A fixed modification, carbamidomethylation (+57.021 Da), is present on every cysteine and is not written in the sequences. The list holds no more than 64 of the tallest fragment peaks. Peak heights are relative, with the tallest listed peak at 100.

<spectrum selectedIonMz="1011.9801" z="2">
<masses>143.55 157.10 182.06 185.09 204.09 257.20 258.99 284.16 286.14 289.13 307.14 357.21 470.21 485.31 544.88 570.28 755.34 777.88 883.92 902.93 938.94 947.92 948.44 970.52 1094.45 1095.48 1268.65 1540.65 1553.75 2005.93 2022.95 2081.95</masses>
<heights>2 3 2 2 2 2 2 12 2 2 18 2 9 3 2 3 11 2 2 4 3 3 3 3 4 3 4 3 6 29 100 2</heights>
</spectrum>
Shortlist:
* KKLDSTNAASHDGEVYCK 0.90
Modified residues: only the fixed ones
Calculated mass: 2021.9477 Da
Precursor mass error: -1.0 ppm
Intensity explained: 68%
Backbone bonds with an ion: 8 of 17
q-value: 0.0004
Precursor neutral mass: 2021.946 Da
Order taken from the database: L3-D4, S5-A9, S10-D12, G13-V15
Explained peaks: 2022.95 = precursor, 307.14 = y2, 755.34 = y6, 470.21 = y3, 1553.75 = b15, 1094.45 = y9, 1268.65 = b12, 485.31 = b4, 938.94 = b17^2, 947.92 = y17^2, 286.14 = int GEV, 257.20 = b2, 357.21 = int KLD, 289.13 = y2-18

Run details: Organism(s): Nematostella vectensis. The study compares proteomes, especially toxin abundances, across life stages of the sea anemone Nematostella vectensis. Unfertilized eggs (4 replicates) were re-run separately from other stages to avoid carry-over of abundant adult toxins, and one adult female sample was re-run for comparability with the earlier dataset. Enzymatic digestion was performed using trypsin. Measurements were performed with Q Exactive as the instrument. Where isotope peaks gave a fragment's charge, it was converted to its singly charged m/z.